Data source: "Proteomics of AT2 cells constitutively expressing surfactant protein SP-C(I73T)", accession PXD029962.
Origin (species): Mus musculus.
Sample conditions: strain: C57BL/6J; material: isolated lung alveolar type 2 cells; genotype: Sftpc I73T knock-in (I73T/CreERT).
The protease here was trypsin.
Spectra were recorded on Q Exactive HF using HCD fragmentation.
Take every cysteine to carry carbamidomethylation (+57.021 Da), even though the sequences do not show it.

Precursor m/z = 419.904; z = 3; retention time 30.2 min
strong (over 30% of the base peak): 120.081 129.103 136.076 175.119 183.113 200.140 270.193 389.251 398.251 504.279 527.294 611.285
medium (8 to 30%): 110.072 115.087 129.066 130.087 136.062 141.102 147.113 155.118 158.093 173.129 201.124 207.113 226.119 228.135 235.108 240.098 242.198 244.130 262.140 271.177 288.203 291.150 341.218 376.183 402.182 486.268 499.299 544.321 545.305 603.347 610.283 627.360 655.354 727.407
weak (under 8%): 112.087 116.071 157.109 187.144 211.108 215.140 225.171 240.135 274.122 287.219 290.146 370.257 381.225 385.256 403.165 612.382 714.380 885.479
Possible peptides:
* RLQEQVDTLR (confidence 99%)
Modified residues: none | Molecular formula: C52H92N18O18 | Explained intensity: 38% | Cleavages seen: 8 of 9 | Protein: Ciliary rootlet coiled-coil protein 2 (Crocc2, F6XLV1) | Species: Mus musculus | Measured neutral mass: 1256.690 Da
Peak assignments:
112.09: imm(R-NH3)
157.11: y1-H2O
158.09: y1-NH3
175.12: y1
242.20: a2
244.13: y4-NH3^2
270.19: b2
271.18: y2-NH3
288.20: y2
370.26: a3
381.23: b3-NH3
389.25: y3
398.25: b3
486.27: y4-H2O
499.30: a4
504.28: y4
527.29: b4
603.35: y5
627.36: a5
655.35: b5
714.38: y6-NH3